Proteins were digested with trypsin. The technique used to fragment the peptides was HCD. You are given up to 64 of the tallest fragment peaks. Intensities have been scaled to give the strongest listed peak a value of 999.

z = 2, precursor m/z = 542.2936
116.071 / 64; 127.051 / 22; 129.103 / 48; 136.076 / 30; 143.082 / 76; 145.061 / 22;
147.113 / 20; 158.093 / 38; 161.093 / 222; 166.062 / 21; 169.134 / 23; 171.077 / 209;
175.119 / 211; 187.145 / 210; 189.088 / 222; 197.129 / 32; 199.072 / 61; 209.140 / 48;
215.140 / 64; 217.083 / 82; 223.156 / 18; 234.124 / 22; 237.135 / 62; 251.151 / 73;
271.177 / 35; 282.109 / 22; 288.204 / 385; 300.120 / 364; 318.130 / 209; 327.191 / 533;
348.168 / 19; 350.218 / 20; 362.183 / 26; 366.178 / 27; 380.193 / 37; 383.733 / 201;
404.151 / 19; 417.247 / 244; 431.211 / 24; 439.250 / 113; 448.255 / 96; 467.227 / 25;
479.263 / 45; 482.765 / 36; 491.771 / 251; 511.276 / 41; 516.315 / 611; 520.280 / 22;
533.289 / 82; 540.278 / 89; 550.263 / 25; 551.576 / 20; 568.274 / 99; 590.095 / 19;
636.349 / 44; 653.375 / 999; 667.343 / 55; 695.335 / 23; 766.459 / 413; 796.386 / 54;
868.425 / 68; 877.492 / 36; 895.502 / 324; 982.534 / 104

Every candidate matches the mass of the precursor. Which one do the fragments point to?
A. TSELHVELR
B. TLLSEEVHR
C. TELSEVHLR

Result: A, TSELHVELR. Per candidate, the matched b and y ions number 18 for A, 4 for B and 8 for C.

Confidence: 99%
Ions assigned: 175.119 [y1] | 288.204 [y2] | 417.247 [y3] | 516.315 [y4] | 653.375 [y5] | 327.191 [y5^2] | 766.459 [y6] | 383.733 [y6^2] | 895.502 [y7] | 448.255 [y7^2] | 982.534 [y8] | 491.771 [y8^2] | 189.088 [b2] | 318.130 [b3] | 431.211 [b4] | 568.274 [b5] | 667.343 [b6] | 796.386 [b7] | 158.093 [y1-17] | 271.177 [y2-17] | 636.349 [y5-17] | 877.492 [y7-18] | 439.250 [y7-18^2] | 482.765 [y8-18^2] | 171.077 [b2-18] | 300.120 [b3-18] | 550.263 [b5-18] | 161.093 [a2] | 540.278 [a5] | 533.289 [precursor-18^2] | 199.072 [internal SE-18] | 209.140 [internal HV-28] | 217.083 [internal SE] | 223.156 [internal LH-28] | 237.135 [internal HV] | 251.151 [internal LH] | 348.168 [internal HVE-18] | 350.218 [internal LHV] | 362.183 [internal ELH-18] | 366.178 [internal HVE] | 380.193 [internal ELH] | 467.227 [internal SELH] | 479.263 [internal ELHV]